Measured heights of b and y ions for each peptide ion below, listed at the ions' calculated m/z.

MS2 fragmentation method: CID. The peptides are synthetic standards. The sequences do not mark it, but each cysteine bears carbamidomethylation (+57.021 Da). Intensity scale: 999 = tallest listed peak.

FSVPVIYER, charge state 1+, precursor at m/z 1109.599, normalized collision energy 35
334.176;39 "b3"
431.229;102 "b4"
467.225;240 "y3"
530.297;66 "b5"
580.309;263 "y4"
643.381;44 "b6"
679.377;101 "y5"
776.430;999 "y6"
806.445;35 "b7"
875.499;313 "y7"
935.487;86 "b8"
962.531;145 "y8"

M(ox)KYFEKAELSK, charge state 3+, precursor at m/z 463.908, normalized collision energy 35
138.572;3 "b2²⁺"
147.113;82 "y1"
174.118;3 "y3²⁺"
234.145;114 "y2"
238.639;3 "y4²⁺"
274.158;59 "y5²⁺"
276.138;114 "b2"
293.638;6 "b4²⁺"
347.229;307 "y3"
358.160;33 "b5²⁺"
402.727;51 "y7²⁺"
422.207;247 "b6²⁺"
439.201;120 "b3"
457.726;2 "b7²⁺"
522.247;96 "b8²⁺"
547.309;999 "y5"
557.793;849 "y9²⁺"
578.789;117 "b9²⁺"
586.269;121 "b4"
621.840;216 "y10²⁺"
622.305;410 "b10²⁺"
675.404;213 "y6"
715.312;330 "b5"
804.446;81 "y7"
843.407;52 "b6"
914.444;9 "b7"
951.515;45 "y8"
1043.487;12 "b8"
1114.578;10 "y9"
1156.571;1 "b9"

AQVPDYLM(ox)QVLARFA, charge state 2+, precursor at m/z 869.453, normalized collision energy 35
299.171;79 "b3"
393.224;94 "y3"
396.224;8 "b4"
464.262;163 "y4"
511.251;24 "b5"
577.346;161 "y5"
671.845;18 "y11²⁺"
674.314;25 "b6"
676.414;75 "y6"
720.371;999 "y12²⁺"
751.395;398 "b13²⁺"
769.905;489 "y13²⁺"
787.398;55 "b7"
804.473;86 "y7"
824.929;713 "b14²⁺"
934.434;17 "b8"
951.508;86 "y8"
1062.492;35 "b9"
1064.592;54 "y9"
1161.561;84 "b10"
1227.655;51 "y10"
1274.645;135 "b11"
1342.682;12 "y11"
1345.682;129 "b12"
1439.735;455 "y12"
1538.804;38 "y13"